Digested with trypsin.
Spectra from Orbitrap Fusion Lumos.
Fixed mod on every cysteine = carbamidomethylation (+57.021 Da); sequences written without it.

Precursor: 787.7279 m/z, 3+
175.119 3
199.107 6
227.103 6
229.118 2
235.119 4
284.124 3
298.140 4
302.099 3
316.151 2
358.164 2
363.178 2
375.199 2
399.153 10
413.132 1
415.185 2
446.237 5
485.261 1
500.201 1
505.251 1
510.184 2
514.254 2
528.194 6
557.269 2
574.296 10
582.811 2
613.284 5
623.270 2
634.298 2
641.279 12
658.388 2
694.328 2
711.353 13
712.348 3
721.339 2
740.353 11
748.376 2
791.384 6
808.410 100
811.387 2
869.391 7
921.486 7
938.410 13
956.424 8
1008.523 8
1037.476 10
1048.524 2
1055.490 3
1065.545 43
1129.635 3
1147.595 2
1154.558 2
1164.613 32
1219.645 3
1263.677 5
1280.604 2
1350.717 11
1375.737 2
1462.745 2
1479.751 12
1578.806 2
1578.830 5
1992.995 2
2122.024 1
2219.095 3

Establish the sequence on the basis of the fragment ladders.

The neutral mass of the precursor (m/z 787.7279, 3+) is 2360.162 Da.

The y ions, taken from the C-terminus, build up from water plus a proton (19.018):
y1 175.119: +156.101 = R
y3 375.199: +200.080 = a gap that may be A + E (this step gives no order)
y4 446.237: +71.038 = A
y5 574.296: +128.059 = Q
y6 711.353: +137.057 = H
y7 808.410: +97.057 = P
y8 921.486: +113.076 = L/I
y9 1008.523: +87.037 = S
y10 1065.545: +57.022 = G
y11 1164.613: +99.068 = V
y12 1263.677: +99.064 = V
y13 1350.717: +87.040 = S
y14 1479.751: +129.034 = E
y15 1578.830: +99.079 = V
y 1992.995: +414.165 = a gap of unknown composition
y 2122.024: +129.029 = E
y 2219.095: +97.071 = P
Final y -> MH+: 142.07 = possibly A + A

Reading, N- to C-terminus: [142.07]PE[414.165]VESVVGSLPHQA[200.080]R (unresolved stretches are given as masses). L = Leu or Ile.

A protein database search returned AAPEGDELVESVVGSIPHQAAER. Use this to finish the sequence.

142.07 = AA (calculated 142.074)
414.165 = GDEL (calculated 414.175)
200.080 = AE (calculated 200.080)
Calculated mass 2360.161 Da; observed 2360.162 Da.

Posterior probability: 0.99
Assigned peaks: 175.119 -> y1 | 199.107 -> internal-PE-CO | 227.103 -> internal-PE | 229.118 -> internal-VE | 235.119 -> internal-PH | 284.124 -> internal-PEG | 298.140 -> internal-APE | 302.099 -> internal-EGD | 316.151 -> internal-VES | 358.164 -> internal-DEL | 363.178 -> internal-PHQ | 375.199 -> y3 | 399.153 -> internal-PEGD | 415.185 -> internal-GDEL | 446.237 -> y4 | 505.251 -> internal-PHQAA | 528.194 -> internal-PEGDE | 557.269 -> y5-NH3 | 574.296 -> y5 | 582.811 -> y11^2 | 634.298 -> internal-PHQAAE | 641.279 -> internal-PEGDEL | 694.328 -> y6-NH3 | 711.353 -> y6 | 791.384 -> y7-NH3 | 808.410 -> y7 | 921.486 -> y8 | 1008.523 -> y9 | 1048.524 -> y10-NH3 | 1065.545 -> y10 | 1147.595 -> y11-NH3 | 1164.613 -> y11 | 1263.677 -> y12 | 1350.717 -> y13 | 1462.745 -> y14-NH3 | 1479.751 -> y14 | 1578.830 -> y15 | 1992.995 -> y19 | 2122.024 -> y20 | 2219.095 -> y21